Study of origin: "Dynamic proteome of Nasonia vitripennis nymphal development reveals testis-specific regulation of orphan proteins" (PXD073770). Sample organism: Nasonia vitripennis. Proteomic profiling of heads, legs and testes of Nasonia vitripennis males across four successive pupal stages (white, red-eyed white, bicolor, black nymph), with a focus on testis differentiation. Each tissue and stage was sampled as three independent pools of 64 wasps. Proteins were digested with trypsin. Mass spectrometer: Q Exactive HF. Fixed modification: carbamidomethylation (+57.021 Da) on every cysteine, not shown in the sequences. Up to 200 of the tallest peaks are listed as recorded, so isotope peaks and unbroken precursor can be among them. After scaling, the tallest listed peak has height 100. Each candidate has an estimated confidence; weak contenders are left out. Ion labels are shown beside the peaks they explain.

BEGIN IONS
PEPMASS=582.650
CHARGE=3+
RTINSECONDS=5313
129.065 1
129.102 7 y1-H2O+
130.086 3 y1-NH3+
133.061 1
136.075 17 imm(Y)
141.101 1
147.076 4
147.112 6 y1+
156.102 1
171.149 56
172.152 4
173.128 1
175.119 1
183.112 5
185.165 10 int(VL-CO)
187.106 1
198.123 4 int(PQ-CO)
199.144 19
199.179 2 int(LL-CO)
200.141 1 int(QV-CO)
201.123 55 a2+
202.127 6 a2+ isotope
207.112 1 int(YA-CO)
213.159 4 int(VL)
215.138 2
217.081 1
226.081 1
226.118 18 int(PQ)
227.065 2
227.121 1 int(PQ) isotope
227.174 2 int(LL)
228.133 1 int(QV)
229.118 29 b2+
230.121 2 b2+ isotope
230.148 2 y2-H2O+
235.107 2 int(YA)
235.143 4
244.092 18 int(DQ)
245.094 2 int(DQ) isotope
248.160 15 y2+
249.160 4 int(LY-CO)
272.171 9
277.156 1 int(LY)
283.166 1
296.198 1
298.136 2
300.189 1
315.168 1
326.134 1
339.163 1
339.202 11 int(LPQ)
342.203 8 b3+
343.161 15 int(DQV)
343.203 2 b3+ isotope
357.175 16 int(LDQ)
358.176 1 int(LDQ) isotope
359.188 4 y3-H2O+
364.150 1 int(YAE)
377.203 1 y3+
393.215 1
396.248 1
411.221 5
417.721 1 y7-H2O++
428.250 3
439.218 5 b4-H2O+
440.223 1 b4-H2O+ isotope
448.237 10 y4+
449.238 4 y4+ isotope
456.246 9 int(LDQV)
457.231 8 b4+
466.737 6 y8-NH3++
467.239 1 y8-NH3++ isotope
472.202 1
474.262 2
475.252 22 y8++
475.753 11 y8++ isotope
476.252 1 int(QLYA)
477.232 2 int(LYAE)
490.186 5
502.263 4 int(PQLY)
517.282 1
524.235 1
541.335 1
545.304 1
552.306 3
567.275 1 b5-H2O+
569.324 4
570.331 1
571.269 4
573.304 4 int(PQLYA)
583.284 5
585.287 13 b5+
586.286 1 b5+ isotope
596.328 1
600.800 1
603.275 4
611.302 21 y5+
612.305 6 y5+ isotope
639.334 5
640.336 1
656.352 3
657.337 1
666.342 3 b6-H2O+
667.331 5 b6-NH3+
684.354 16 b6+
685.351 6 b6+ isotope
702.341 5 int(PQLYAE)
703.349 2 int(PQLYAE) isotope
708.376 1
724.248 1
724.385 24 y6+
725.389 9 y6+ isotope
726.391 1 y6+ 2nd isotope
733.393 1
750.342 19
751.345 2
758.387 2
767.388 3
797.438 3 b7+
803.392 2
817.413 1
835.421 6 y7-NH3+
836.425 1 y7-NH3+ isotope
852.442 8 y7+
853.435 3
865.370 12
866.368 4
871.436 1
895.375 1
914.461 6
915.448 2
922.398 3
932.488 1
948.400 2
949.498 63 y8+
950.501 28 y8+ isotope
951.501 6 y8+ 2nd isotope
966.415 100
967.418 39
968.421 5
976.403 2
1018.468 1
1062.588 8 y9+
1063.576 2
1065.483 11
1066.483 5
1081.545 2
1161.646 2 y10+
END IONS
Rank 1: DLLDQVLPQLYAETK (confidence 99%)
Mods: none
Chemical formula: C79H128N18O26
Calculated mass: 1744.9247 Da
Share of listed intensity explained: 59%
Protein match: TATA-binding protein interacting (TIP20) domain-containing protein (A0A7M7G789)
Residues: 1046-1060
Residues whose order the peaks leave open: D1-L2